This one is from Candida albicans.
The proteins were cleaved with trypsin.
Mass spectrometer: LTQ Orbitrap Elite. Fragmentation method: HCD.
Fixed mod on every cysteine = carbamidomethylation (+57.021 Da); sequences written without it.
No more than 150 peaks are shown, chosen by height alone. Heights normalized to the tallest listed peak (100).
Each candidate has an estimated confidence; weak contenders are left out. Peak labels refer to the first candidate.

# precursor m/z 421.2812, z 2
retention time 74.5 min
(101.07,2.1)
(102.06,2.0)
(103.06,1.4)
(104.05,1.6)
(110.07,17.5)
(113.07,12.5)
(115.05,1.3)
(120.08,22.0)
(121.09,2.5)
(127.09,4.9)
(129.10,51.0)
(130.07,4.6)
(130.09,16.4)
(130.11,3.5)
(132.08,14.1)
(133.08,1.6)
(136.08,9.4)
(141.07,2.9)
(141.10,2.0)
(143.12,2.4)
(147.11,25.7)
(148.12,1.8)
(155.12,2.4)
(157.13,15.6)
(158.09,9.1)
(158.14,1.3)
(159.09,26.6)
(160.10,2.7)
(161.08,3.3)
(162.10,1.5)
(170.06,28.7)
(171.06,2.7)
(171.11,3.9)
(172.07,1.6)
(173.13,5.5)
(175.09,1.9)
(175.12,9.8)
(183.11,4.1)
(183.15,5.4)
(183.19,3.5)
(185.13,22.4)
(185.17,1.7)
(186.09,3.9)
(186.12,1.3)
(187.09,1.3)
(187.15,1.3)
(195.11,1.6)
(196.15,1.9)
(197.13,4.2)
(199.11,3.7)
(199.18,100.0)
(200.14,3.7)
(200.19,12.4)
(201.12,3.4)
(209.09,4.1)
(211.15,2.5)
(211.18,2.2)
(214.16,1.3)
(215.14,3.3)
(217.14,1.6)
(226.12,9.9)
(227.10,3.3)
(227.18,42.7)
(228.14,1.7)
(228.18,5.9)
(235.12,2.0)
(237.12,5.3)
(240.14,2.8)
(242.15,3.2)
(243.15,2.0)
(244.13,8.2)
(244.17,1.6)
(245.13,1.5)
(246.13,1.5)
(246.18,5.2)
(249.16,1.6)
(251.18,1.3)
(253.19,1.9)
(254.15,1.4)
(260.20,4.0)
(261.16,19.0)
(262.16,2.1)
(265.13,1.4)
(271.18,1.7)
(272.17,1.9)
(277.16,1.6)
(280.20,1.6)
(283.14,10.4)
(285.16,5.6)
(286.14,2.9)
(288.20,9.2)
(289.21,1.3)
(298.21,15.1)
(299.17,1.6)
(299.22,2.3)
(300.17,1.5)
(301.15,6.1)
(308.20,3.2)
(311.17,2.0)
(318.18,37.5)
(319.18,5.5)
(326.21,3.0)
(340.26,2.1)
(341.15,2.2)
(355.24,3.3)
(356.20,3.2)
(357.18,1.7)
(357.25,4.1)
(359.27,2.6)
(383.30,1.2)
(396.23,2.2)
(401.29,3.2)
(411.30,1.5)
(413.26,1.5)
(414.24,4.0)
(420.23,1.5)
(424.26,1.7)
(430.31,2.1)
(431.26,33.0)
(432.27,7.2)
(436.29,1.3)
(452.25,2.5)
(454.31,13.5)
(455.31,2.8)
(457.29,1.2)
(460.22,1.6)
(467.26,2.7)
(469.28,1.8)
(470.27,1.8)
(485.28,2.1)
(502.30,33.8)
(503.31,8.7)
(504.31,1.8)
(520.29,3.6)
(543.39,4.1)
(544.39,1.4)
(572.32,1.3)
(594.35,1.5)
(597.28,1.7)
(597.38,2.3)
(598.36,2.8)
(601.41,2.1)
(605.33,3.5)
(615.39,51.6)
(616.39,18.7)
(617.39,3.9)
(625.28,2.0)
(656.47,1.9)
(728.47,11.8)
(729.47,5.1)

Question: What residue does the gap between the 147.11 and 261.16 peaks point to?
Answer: That is a gap of 114.05, so it matches asparagine (N) (residue mass 114.04).

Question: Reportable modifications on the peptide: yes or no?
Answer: Nope.

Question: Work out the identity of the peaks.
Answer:
- y1, 147.11
- y2, 261.16
- y3, 318.18
- y4, 431.26
- y5, 502.30
- y6, 615.39
- y6 2+, 308.20
- y7, 728.47
- b2, 227.18
- b3, 340.26
- b4, 411.30
- y1-H2O, 129.10
- y1-NH3, 130.09
- y2-H2O, 243.15
- y2-NH3, 244.13
- y3-H2O, 300.17
- y3-NH3, 301.15
- y4-NH3, 414.24
- y5-NH3, 485.28
- y6-NH3, 598.36
- a2, 199.18
- a4, 383.30
- int(LG-CO), 143.12
- int(LA-CO), 157.13
- int(LG), 171.11
- int(GN), 172.07
- int(LA), 185.13
- int(ALG), 242.15
- int(LGN), 285.16
- int(LLA), 298.21
- int(LALG), 355.24
- int(ALGN), 356.20
- y1-H2O 13C, 130.11
- y1 13C, 148.12
- int(LA-CO) 13C, 158.14
- a2 13C, 200.19
- b2 13C, 228.18
- y2-NH3 13C, 245.13
- y2 13C, 262.16
- int(LLA) 13C, 299.22
- y3 13C, 319.18
- y4 13C, 432.27
- y5 13C, 503.31
- y5 13C2, 504.31
- y6 13C, 616.39
- y6 13C2, 617.39
- y7 13C, 729.47

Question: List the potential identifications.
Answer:
  LLLALGNK (confident, 99%)

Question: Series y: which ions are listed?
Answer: y1, y2, y3, y4, y5, y6 and y7.

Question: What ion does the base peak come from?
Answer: For m/z 199.18, the assignment is a2: the first 2 residues (LL), charge 1+, minus CO.

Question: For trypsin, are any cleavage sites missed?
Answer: Count: 0.

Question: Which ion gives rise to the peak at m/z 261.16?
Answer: The peak at m/z 261.16 is y2: the last 2 residues (NK), charge 1+.